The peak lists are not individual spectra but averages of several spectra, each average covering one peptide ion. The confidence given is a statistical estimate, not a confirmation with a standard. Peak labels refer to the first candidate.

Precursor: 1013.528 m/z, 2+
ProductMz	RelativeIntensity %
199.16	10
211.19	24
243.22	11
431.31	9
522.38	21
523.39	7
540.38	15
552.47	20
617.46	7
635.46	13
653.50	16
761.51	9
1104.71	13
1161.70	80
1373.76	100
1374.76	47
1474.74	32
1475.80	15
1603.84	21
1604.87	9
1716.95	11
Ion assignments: y7 at 761.51, y10 at 1104.71, y11 at 1161.70, y13 at 1373.76, y14 at 1474.74, y15 at 1603.84, y16 at 1716.95, b2 at 211.19, b5 at 552.47, b6 at 653.50, b6-H2O at 635.46, y13+i at 1374.76, y14+i at 1475.80, y15+i at 1604.87
Putative IDs:
- IPVLETPDGPVFESN(+0.98)AIAR 90%
Modified residues: deamidation on N15; Molecular formula: C91H144N22O30

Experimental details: Taxonomy: Zea mays. Ions fragmented via HCD. Fragments were measured at unit resolution, so match them within 0.5 m/z.